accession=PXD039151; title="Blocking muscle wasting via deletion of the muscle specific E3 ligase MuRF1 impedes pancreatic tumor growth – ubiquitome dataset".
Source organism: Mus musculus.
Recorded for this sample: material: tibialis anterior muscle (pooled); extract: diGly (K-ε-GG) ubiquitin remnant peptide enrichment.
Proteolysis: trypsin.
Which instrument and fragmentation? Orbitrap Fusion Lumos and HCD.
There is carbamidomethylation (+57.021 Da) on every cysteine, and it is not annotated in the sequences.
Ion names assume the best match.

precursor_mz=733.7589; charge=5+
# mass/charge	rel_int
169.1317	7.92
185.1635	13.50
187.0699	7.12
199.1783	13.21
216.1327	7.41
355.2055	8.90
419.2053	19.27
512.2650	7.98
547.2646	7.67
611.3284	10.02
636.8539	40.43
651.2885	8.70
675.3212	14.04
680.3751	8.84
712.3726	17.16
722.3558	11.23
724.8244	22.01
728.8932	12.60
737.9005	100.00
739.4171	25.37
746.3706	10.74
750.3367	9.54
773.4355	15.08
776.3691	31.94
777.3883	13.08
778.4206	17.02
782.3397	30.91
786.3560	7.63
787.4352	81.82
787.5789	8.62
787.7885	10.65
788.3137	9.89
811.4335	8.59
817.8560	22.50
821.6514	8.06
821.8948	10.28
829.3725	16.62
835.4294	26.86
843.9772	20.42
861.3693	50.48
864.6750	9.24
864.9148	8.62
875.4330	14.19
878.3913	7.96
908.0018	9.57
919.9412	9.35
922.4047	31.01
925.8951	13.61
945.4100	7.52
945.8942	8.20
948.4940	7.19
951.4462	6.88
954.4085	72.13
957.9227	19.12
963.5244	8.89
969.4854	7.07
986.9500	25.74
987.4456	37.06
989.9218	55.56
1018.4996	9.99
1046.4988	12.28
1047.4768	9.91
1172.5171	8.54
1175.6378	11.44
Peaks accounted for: y3 +PM(ox)R 419.2053, y4 +Q 547.2646, y6 +GA 675.3212, y7 +T 776.3691, y8 +V 875.4330, y10 +CH 1172.5171, y11++ +E 651.2885, y12++ +F 724.8244, y13++ +D 782.3397, y14++ +A 817.8560, y15++ +S 861.3693, y16++ +E 925.8951, y17++ +G 954.4085, y18++ +A 989.9218, b2 +KS 216.1327, b6 722.3558, b7 +I 835.4294, b8 +K 963.5244, b12++ 680.3751, b13++ +D 737.9005, b14++ +V 787.4352, b15++ +I 843.9772, b17++ +AG 908.0018, y3-CH4SO 355.2055, y6-CH4SO 611.3284, y7-CH4SO 712.3726, y9-CH4SO 948.4940, y13-CH4SO++ 750.3367, y15-CH4SO++ 829.3725, y17-CH4SO++ 922.4047, y17-H2O++ 945.4100, y17-NH3++ 945.8942, y18-CH4SO++ 957.9227, b13-H2O++ 728.8932, b14-H2O++ 778.4206, int. GE 187.0699
Sequences that fit:
1) KSPFFDIKPVSIDVIAGESADFECHVTGAQPM(ox)R, near certain
PTMs: oxidation on M32
Chemical formula: C162H250N42O51S2
Monoisotopic mass: 3663.7702 Da
Intensity explained: 69%
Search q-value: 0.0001
Protein: Titin (Ttn, A2ASS6)
Residues: 7157-7189
Organism: Mus musculus
Residues whose order the peaks leave open: K1-S2, P3-D6, P9-I12, C24-H25, G28-A29, P31-R33